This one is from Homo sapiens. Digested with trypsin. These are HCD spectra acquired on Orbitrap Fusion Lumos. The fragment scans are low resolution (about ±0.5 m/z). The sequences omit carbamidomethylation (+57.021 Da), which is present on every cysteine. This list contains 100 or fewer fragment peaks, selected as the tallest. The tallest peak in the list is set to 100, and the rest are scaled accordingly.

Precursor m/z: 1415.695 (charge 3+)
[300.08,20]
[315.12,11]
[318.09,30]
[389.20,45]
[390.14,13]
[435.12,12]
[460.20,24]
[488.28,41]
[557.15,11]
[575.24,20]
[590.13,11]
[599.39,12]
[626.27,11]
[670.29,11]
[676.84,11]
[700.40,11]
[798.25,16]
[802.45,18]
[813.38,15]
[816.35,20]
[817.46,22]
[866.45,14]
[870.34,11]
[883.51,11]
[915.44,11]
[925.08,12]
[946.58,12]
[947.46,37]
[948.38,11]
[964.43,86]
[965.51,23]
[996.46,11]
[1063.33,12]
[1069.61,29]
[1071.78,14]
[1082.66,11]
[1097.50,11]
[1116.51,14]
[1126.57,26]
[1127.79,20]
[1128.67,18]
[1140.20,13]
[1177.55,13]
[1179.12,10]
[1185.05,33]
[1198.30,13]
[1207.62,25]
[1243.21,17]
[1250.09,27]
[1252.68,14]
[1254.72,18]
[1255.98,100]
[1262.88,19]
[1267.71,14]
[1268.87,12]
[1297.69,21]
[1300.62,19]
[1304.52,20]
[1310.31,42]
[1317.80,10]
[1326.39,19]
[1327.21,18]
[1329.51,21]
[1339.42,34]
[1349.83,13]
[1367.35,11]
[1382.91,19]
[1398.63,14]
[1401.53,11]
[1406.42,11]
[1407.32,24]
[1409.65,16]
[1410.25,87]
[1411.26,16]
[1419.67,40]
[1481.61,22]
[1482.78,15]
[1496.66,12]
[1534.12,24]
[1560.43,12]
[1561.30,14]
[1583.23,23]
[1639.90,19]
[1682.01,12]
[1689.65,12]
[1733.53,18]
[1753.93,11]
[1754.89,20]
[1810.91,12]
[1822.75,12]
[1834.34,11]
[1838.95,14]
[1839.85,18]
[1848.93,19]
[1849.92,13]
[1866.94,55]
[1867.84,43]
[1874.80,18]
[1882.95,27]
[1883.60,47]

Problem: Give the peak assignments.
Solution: 1255.98 is y35³⁺ | 1310.31 is y36³⁺ | 1419.67 is y26²⁺ | 1339.42 is y37³⁺ | 1185.05 is y22²⁺ or y33³⁺ | 318.09 is b3 | 1069.61 is y20²⁺ | 1882.95 is y35²⁺ | 1126.57 is y11 or b21²⁺ | 1583.23 is y29²⁺ | 1481.61 is y14 | 1329.51 is b37³⁺ | 300.08 is b3-H2O | 1262.88 is y23²⁺ | 1326.39 is b24²⁺ | 1382.91 is b25²⁺ | 1254.72 is y12 | 1733.53 is y32²⁺ | 1482.78 is y14 M+1 | 866.45 is y9-NH3 or y16²⁺ | 1682.01 is b30²⁺ | 1560.43 is b28²⁺ | 1496.66 is b27²⁺ | 626.27 is y6 | 883.51 is y9 | 1834.34 is y34²⁺

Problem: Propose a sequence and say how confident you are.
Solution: TESYPDSSTLVIDIAERDDSGVYHINLKNEAGEAHASIK
Probability correct: 99%
Other candidates: none close